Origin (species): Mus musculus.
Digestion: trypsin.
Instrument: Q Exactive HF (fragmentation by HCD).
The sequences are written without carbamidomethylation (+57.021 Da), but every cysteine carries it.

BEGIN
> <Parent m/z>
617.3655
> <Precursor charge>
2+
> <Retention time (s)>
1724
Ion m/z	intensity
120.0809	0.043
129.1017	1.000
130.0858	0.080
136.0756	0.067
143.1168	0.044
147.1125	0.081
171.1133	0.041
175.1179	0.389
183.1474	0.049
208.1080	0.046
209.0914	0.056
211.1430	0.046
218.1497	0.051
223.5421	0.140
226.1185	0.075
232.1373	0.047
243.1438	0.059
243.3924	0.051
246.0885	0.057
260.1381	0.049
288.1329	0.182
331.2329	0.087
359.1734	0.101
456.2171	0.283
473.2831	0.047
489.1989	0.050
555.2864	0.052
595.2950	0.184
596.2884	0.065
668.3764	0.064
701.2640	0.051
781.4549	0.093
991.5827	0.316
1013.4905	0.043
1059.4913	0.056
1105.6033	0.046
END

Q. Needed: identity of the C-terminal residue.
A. Lysine [K].

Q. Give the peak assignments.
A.
| m/z | ion |
|---|---|
| 129.1017 | y1-H2O+ |
| 130.0858 | y1-NH3+ |
| 147.1125 | y1+ |
| 226.1185 | b2-NH3+ |
| 243.1438 | b2+ |
| 456.2171 | y4+ |
| 555.2864 | y5+ |
| 668.3764 | y6+ |
| 781.4549 | y7+ |
| 991.5827 | y9+ |

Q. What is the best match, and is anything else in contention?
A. KNPILLVHGDK (secure)

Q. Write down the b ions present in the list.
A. b2.

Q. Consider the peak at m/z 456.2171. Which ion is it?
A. mz=456.2171; ion=y4+; description=the last 4 residues (HGDK), charge 1+